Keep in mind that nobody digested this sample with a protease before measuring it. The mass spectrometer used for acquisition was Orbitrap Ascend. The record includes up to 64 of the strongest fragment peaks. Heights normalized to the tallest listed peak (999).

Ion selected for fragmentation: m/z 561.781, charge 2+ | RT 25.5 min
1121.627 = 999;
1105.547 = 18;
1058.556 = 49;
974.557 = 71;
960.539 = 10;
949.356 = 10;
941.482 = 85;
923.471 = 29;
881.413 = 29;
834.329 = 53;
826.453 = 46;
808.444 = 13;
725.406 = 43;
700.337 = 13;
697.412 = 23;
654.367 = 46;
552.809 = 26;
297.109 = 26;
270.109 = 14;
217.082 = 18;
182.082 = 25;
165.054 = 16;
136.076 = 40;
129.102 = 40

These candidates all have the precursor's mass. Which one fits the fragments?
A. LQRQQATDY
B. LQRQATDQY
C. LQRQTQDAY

A, sequence LQRQQATDY. Compare the matched b and y ions: 7 for A, 3 for B and 3 for C.

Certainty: confident, 99%
Marked peaks: b8 941.482; b5 654.367; b7 826.453; b6 725.406; immonium Y 136.076; y7 881.413; b8-18 923.471; y2 297.109; y1 182.082; a6 697.412; b7-18 808.444